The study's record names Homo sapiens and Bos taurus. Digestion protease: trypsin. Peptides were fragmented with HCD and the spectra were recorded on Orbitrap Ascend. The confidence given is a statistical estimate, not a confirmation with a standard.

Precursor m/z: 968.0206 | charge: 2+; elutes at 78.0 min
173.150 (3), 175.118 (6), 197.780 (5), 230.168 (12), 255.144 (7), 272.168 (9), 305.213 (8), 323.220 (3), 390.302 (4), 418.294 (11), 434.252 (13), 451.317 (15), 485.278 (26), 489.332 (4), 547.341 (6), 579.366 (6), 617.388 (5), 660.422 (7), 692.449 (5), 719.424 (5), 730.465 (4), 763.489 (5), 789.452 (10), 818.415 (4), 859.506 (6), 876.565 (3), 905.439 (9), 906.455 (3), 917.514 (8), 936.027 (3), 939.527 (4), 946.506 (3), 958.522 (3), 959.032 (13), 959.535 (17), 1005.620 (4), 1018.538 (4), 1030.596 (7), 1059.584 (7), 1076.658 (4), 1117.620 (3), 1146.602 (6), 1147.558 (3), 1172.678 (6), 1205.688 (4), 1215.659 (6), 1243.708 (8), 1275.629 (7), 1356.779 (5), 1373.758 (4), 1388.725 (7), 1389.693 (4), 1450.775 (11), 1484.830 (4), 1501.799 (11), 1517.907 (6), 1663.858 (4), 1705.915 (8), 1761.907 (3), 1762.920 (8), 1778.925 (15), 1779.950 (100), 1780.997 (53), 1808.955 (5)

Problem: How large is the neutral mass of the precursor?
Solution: 1934.027 Da, i.e. (m/z − 1.00728) × 2.

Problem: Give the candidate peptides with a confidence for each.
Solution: [TMTpro]-ELLEQISAFDNVPR
Confidence: 99%

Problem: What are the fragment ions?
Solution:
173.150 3 unknown
175.118 6 y1+
197.780 5 unknown
230.168 12 unknown
255.144 7 y2-NH3+
272.168 9 y2+
305.213 8 whole tag
323.220 3 unknown
390.302 4 unknown
418.294 11 unknown
434.252 13 b1+
451.317 15 unknown
485.278 26 y4+
489.332 4 unknown
547.341 6 b2+
579.366 6 unknown
617.388 5 unknown
660.422 7 b3+
692.449 5 unknown
719.424 5 unknown
730.465 4 unknown
763.489 5 unknown
789.452 10 b4+
818.415 4 y7+
859.506 6 unknown
876.565 3 unknown
905.439 9 y8+
906.455 3 unknown
917.514 8 b5+
936.027 3 unknown
939.527 4 unknown
946.506 3 unknown
958.522 3 unknown
959.032 13 parent-H2O++
959.535 17 parent-H2O++ M+1
1005.620 4 unknown
1018.538 4 y9+
1030.596 7 b6+
1059.584 7 unknown
1076.658 4 unknown
1117.620 3 b7+
1146.602 6 y10+
1147.558 3 unknown
1172.678 6 unknown
1205.688 4 unknown
1215.659 6 unknown
1243.708 8 unknown
1275.629 7 y11+
1356.779 5 unknown
1373.758 4 unknown
1388.725 7 y12+
1389.693 4 unknown
1450.775 11 b10+
1484.830 4 unknown
1501.799 11 y13+
1517.907 6 unknown
1663.858 4 b12+
1705.915 8 unknown
1761.907 3 unknown
1762.920 8 unknown
1778.925 15 unknown
1779.950 100 unknown
1780.997 53 unknown
1808.955 5 unknown